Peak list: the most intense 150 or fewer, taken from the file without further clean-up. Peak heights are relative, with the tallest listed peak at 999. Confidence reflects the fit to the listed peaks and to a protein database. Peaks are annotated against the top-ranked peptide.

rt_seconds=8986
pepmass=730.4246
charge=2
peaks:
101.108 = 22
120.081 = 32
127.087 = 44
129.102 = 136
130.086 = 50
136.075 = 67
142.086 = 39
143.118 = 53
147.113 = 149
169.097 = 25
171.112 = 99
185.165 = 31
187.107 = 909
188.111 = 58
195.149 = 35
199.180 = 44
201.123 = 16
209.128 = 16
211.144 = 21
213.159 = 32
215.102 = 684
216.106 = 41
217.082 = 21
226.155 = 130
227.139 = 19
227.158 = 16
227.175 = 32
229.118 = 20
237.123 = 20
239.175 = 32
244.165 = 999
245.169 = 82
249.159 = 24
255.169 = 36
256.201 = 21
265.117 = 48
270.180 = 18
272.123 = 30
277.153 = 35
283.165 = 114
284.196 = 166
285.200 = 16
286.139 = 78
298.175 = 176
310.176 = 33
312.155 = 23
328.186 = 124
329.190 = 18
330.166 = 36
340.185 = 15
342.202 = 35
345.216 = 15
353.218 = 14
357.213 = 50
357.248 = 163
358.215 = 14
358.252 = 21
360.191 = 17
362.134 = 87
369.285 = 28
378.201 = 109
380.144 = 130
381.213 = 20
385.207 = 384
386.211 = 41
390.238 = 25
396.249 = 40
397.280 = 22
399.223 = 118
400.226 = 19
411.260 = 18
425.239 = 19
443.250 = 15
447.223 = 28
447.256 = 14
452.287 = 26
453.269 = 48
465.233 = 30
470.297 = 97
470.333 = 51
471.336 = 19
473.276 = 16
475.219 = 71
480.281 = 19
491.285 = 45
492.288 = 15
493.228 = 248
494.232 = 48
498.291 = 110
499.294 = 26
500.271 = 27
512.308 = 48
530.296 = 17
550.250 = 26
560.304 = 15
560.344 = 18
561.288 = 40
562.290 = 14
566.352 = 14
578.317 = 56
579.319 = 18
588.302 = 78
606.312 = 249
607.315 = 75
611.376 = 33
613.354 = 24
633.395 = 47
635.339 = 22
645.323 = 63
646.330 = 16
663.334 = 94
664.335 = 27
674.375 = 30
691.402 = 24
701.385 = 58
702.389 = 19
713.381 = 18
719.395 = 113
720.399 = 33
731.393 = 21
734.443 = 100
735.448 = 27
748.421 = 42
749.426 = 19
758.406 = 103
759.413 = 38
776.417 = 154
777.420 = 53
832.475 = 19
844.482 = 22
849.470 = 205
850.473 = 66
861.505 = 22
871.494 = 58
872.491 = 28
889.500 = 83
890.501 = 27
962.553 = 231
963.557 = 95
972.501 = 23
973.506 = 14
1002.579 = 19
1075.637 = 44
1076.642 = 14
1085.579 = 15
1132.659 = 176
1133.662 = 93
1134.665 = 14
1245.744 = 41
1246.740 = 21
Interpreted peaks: {"147.113": "y1 +K", "244.165": "y2 +P", "357.248": "y3 +I", "470.333": "y4 +L", "633.395": "y5 +Y", "734.443": "y6 +T", "849.470": "y7 +D", "425.239": "y7^2+", "962.553": "y8 +L", "1075.637": "y9 +L", "1132.659": "y10 +G", "1245.744": "y11 +L", "215.102": "b2 +DV", "328.186": "b3 +L", "385.207": "b4 +G", "498.291": "b5 +L", "611.376": "b6 +L", "129.102": "y1-H2O", "130.086": "y1-NH3", "226.155": "y2-H2O", "227.139": "y2-NH3", "310.176": "b3-H2O", "480.281": "b5-H2O", "972.501": "b9-H2O", "1085.579": "b10-H2O", "187.107": "a2", "357.213": "a4", "470.297": "a5", "143.118": "LG-CO internal", "171.112": "LG internal", "185.165": "VL-CO internal", "199.180": "LL-CO internal", "201.123": "LD-CO internal", "211.144": "IP internal", "213.159": "VL internal", "217.082": "DT internal", "227.175": "LL internal", "229.118": "LD internal", "237.123": "TY-CO internal", "249.159": "YL-CO internal", "265.117": "TY internal", "270.180": "VLG internal", "277.153": "YL internal", "284.196": "LGL internal", "312.155": "LDT-H2O internal", "330.166": "LDT internal", "342.202": "LLD internal", "360.191": "TYL-H2O internal", "362.134": "DTY-H2O internal", "378.201": "TYL internal", "380.144": "DTY internal", "390.238": "YLI internal", "397.280": "LGLL internal", "399.223": "GLLD internal", "443.250": "LLDT internal", "491.285": "TYLI internal", "493.228": "LDTY internal", "101.108": "immonium K", "136.075": "immonium Y", "188.111": "a2 isotope", "216.106": "b2 isotope", "227.158": "y2-H2O isotope", "245.169": "y2 isotope", "285.200": "LGL internal isotope", "329.190": "b3 isotope", "358.215": "a4 isotope", "358.252": "y3 isotope", "386.211": "b4 isotope", "400.226": "GLLD internal isotope", "471.336": "y4 isotope", "492.288": "TYLI internal isotope", "494.232": "LDTY internal isotope", "499.294": "b5 isotope", "735.448": "y6 isotope", "850.473": "y7 isotope", "963.557": "y8 isotope", "973.506": "b9-H2O isotope", "1076.642": "y9 isotope", "1133.662": "y10 isotope", "1134.665": "y10 2nd isotope", "1246.740": "y11 isotope"}
Candidates:
1. DVLGLLDTYLIPK [confident]
Chemical formula: C69H114N14O20 | Bonds covered: 11 of 12 | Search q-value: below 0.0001 | Taxon: Dicentrarchus labrax | Observed mass: 1458.835 Da

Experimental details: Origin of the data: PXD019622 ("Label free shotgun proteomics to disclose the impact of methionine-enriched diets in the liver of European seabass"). The analysed material came from Dicentrarchus labrax. The sample: material: liver; time: 85 days of feeding. Proteins were digested with trypsin. MS instrument: Q Exactive.